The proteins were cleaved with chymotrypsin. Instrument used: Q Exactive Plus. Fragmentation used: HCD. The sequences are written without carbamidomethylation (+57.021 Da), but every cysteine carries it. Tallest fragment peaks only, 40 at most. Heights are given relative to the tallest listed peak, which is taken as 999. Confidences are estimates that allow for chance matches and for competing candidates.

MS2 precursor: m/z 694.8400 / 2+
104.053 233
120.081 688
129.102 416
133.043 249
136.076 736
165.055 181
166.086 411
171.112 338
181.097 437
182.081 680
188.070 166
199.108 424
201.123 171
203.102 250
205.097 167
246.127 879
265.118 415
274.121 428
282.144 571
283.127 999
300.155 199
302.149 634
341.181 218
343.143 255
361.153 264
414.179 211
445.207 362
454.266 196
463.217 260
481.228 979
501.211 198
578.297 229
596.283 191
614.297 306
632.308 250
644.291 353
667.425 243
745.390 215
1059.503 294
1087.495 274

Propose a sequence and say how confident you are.
CLSASIIYPTTY [very strong]

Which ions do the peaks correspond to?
{"y1 +Y": 182.081, "y2 +T": 283.127, "y4 +PT": 481.228, "y5 +Y": 644.291, "b2 +CL": 274.121, "b3 +S": 361.153, "b6 +ASI": 632.308, "b7 +I": 745.390, "y2-H2O": 265.118, "y4-H2O": 463.217, "b3-H2O": 343.143, "b4-H2O": 414.179, "b5-H2O": 501.211, "b6-H2O": 614.297, "a1": 133.043, "a2": 246.127, "internal PT-CO": 171.112, "internal PT-H2O": 181.097, "internal PT": 199.108, "internal LS": 201.123, "internal TT": 203.102, "internal PTT-H2O": 282.144, "internal PTT": 300.155, "Imm-Y": 136.076}

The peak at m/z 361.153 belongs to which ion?
The ion b3 accounts for m/z 361.153: the first 3 residues (CLS), charge 1+.

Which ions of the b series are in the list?
b2, b3, b6 and b7.

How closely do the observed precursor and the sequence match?
m/z calculated: 694.8420. Resulting error: -2.8 ppm.

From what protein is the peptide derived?
Myeloid-associated differentiation marker (MYADM, Q96S97), residues 113 to 124.